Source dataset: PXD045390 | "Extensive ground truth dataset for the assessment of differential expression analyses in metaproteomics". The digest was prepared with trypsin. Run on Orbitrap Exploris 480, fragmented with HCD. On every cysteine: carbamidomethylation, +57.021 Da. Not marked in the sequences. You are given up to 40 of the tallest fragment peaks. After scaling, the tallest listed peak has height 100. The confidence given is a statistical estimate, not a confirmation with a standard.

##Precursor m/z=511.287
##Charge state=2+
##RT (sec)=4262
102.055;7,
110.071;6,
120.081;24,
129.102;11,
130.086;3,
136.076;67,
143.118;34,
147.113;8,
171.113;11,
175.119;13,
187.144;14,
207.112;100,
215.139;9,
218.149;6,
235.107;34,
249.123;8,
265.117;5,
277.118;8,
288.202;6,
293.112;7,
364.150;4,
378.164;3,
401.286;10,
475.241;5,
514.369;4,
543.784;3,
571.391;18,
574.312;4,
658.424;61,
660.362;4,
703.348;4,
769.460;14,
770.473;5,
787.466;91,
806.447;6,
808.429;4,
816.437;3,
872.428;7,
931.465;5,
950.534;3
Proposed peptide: AYESGLLIR - confident, 99%
Elemental formula: C46H76N12O14
Calculated monoisotopic mass: 1020.5604 Da
Measured neutral mass: 1020.559 Da
Peak identities: immonium E = 102.055, immonium Y = 136.076, int. GL-CO = 143.118, int. GL = 171.113, y1+ = 175.119, a2+ = 207.112, b2+ = 235.107, int. YE-CO = 265.117, y2+ = 288.202, int. YE = 293.112, b3+ = 364.150, y3+ = 401.286, y4+ = 514.369, y5+ = 571.391, y6+ = 658.424, y7-H2O+ = 769.460, y7+ = 787.466, y8+ = 950.534
Probably co-isolated: IEDDKDLEVWNR, charge 3, m/z 511.25; its peaks: y3+ = 475.241, y4+ = 574.312, y5+ = 703.348, y6+ = 816.437, y7+ = 931.465